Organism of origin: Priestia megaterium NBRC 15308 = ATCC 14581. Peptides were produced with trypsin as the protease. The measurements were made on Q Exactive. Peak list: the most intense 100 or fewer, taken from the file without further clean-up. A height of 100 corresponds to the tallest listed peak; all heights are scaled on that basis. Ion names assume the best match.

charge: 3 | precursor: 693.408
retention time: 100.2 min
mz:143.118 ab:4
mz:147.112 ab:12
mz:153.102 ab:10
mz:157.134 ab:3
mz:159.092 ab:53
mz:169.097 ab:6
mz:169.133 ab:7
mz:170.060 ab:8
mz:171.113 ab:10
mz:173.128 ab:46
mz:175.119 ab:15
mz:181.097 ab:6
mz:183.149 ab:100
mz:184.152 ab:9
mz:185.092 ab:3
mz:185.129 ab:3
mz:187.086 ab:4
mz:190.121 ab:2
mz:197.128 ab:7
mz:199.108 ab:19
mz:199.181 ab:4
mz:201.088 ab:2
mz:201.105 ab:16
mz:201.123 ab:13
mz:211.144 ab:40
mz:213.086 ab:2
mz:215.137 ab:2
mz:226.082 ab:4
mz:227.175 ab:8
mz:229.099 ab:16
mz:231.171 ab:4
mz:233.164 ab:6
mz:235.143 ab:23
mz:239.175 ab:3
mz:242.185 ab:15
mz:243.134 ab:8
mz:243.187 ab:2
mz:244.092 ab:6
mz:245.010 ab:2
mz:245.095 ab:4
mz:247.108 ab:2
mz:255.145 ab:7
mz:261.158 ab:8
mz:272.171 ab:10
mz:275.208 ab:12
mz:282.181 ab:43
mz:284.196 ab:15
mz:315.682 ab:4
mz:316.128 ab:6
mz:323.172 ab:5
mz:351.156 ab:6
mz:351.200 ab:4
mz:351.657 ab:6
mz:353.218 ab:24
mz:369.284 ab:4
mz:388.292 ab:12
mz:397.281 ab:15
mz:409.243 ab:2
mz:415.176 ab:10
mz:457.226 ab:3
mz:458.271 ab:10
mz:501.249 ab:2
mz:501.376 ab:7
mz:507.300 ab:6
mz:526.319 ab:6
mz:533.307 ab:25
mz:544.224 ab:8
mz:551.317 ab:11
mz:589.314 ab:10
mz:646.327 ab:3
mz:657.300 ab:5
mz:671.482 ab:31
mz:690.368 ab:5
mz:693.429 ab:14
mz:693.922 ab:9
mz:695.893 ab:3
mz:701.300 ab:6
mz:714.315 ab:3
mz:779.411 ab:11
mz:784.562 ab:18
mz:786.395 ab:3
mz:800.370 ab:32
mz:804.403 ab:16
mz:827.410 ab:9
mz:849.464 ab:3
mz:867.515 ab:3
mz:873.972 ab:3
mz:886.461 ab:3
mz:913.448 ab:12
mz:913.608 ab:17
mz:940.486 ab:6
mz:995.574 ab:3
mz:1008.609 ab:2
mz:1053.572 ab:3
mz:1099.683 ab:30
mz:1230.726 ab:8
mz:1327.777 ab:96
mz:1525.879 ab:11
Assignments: 147.112: y1 +K, 275.208: y2 +K, 388.292: y3 +L, 501.376: y4 +I, 671.482: y6 +GI, 784.562: y7 +L, 913.608: y8 +E, 1099.683: y9 +W, 1230.726: y10 +M, 1327.777: y11 +P, 1525.879: y13 +PT, 201.123: b2 +SI, 173.128: a2, 282.181: int(PIA), 284.196: int(LGI), 353.218: int(PIAA), 397.281: int(LGII), 415.176: int(PMW), 544.224: int(PMWE), 551.317: int(PIAAPT), 159.092: W immonium
Sequences that fit: {"SIPIAAPTPMWELGIILKK": "99%"}
Modified residues: none
Chemical formula: C99H164N22O24S
Calculated monoisotopic mass: 2077.2010 Da
Matched intensity: 42%
Bond coverage: 12 of 18
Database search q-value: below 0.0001
Observed mass: 2077.202 Da